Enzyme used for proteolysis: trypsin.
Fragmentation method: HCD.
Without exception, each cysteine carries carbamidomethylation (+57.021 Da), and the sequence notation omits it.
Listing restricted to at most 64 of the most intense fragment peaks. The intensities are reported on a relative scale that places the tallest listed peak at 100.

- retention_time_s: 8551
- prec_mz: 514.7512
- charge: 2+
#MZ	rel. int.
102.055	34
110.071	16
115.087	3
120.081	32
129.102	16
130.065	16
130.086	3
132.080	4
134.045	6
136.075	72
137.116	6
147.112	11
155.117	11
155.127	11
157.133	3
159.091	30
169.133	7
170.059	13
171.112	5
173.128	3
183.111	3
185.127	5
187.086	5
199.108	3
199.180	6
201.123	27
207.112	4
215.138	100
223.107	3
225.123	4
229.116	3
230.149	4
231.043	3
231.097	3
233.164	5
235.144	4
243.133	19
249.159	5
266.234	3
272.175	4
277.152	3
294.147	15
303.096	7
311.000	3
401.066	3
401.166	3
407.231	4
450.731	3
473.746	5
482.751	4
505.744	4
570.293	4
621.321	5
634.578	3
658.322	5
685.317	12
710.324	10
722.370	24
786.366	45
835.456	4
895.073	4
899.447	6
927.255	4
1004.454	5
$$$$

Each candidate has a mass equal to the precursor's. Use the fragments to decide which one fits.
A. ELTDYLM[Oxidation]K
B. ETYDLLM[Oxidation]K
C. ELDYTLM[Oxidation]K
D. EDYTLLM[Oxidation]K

The answer is A, ELTDYLM[Oxidation]K.

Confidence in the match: 99%
Explained peaks: a2 215.138, imm Y 136.075, y6 786.366, a1 102.055, y6-CH4SO 722.370, b2 243.133, y1-H2O 129.102, y2 294.147, y5 685.317, y1 147.112, y7 899.447, y5-CH4SO 621.321, internal YL-CO 249.159, y7-CH4SO 835.456, parent-CH4SO^2 482.751, y4 570.293, y3 407.231, parent-H2O^2 505.744, b2-H2O 225.123, y2-CH4SO 230.149, internal YL 277.152, y1-NH3 130.086